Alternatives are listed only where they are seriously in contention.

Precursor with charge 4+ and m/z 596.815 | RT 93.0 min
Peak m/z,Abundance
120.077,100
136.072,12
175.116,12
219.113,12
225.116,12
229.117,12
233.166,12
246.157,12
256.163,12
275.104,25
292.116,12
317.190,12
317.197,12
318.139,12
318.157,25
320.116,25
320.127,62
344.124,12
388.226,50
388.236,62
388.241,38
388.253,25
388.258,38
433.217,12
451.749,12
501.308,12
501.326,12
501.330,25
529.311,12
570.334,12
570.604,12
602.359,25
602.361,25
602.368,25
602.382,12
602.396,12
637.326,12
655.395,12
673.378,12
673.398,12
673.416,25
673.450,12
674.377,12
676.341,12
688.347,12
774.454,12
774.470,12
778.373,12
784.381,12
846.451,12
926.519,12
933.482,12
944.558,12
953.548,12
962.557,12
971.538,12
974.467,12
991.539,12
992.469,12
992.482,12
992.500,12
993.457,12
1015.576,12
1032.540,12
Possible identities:
  DGFIGSSTNLIM[+15.9949]VASTTATLAAAR	90%
Modified residues: oxidation on M12 | Molecular formula: C101H170N28O36S | Organism: Chlamydomonas reinhardtii | Neutral mass: 2383.231 Da | Cleavage: one end was not made by the enzyme | Order taken from the database: D1-F3, I4-L10, I11-T16
What each peak is: 175.116 (y_1); 246.157 (y_2); 317.190 (y_3); 388.226 (y_4); 501.308 (y_5); 602.361 (y_6); 673.398 (y_7); 774.454 (y_8); 320.127 (b_3); 992.469 (b_10); 655.395 (y_7-H2O); 974.467 (b_10-H2O); 256.163 (internal-LAA)

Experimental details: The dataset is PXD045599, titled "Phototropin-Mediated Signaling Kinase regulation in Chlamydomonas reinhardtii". Sample source (organism): Chlamydomonas reinhardtii. The sample was digested using trypsin. The peptides were measured on TripleTOF 5600.